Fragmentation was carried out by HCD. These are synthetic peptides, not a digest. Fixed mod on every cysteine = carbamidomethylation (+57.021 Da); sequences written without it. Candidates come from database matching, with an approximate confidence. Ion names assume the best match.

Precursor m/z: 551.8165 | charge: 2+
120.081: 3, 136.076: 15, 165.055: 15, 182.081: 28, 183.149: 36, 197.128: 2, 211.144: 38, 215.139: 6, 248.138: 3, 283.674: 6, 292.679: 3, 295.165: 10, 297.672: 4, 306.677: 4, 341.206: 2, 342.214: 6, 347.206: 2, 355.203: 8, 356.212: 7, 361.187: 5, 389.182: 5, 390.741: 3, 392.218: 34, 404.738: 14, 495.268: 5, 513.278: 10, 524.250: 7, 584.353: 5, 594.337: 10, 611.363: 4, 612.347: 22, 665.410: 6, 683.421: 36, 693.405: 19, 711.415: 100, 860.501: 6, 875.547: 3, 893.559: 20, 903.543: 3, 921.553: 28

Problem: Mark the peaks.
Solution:
  182.081 y1 +Y
  295.165 y2 +L
  392.218 y3 +P
  860.501 y7
  513.278 b4
  612.347 b5 +V
  306.677 b5^2
  711.415 b6 +V
  356.212 b6^2
  404.738 b7^2 +P
  921.553 b8 +L
  495.268 b4-H2O
  248.138 b4-H2O^2
  594.337 b5-H2O
  297.672 b5-H2O^2
  693.405 b6-H2O
  347.206 b6-H2O^2
  903.543 b8-H2O
  215.139 a2
  584.353 a5
  683.421 a6
  893.559 a8
  183.149 int(PL-CO)
  197.128 int(VP)
  211.144 int(PL)
  136.076 Y immonium

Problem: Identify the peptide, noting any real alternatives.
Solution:
1. EINRVVPLY: very strong

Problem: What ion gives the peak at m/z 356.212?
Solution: Assignment for m/z 356.212: b6^2, i.e. the first 6 residues (EINRVV), charge 2+.

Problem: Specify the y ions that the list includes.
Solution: y1, y2, y3 and y7.